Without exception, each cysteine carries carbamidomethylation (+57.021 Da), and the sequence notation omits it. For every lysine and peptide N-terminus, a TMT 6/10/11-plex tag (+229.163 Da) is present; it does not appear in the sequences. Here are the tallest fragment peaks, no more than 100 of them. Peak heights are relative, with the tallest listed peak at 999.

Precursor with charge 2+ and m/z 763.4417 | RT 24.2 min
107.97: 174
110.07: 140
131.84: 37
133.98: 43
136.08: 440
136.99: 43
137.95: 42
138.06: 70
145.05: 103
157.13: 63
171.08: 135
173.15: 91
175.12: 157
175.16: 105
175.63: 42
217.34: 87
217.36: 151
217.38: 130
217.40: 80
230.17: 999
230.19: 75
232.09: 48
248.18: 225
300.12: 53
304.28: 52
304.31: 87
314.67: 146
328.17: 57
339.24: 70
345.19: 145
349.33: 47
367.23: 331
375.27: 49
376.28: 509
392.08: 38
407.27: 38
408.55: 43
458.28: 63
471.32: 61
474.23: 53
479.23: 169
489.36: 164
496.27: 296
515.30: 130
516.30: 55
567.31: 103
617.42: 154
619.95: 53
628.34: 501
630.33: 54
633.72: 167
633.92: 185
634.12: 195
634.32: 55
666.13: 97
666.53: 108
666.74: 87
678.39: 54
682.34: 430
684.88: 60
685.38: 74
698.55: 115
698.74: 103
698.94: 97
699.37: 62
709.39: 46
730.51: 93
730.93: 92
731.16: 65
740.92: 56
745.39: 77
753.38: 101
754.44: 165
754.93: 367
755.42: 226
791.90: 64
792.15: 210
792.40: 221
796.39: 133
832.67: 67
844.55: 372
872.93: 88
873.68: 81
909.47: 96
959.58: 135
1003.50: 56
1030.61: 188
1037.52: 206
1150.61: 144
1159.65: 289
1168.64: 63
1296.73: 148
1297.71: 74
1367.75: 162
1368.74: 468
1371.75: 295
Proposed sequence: HEAN(deam)NLQLK, 99%
Modified residues: deamidation on N4 | Chemical formula: C61[13C]8H114N16[15N]2O20 | Monoisotopic mass: 1524.8666 Da | Precursor error: +1.5 ppm | Explained intensity: 39% | Cleavages seen: 8 of 8 | From protein: Stress-induced-phosphoprotein 1 (Stip1, O35814) | Protein's organism: Rattus norvegicus | Neutral mass: 1524.869 Da
Fragment ions: 110.07 is imm H, 230.17 is cleaved tag, 339.24 is a1, 367.23 is b1, 376.28 is y1, 489.36 is y2, 496.27 is b2, 567.31 is b3, 617.42 is y3, 682.34 is b4, 730.51 is y4, 754.44 is parent-18^2, 754.93 is parent-17^2, 796.39 is b5, 844.55 is y5, 909.47 is b6, 959.58 is y6, 1030.61 is y7, 1037.52 is b7, 1150.61 is b8, 1159.65 is y8

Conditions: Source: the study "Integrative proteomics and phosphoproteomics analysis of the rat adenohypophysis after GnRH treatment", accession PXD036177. The sample was obtained from Rattus norvegicus. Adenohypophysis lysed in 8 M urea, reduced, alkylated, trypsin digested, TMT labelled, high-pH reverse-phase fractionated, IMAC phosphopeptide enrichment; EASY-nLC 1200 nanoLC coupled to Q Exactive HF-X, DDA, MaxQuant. Experimental condition: material: adenohypophysis; multiplexed conditions: negative control and GnRH (gonadorelin) treated. Digestion protease: trypsin. Tandem mass spectra were obtained by HCD.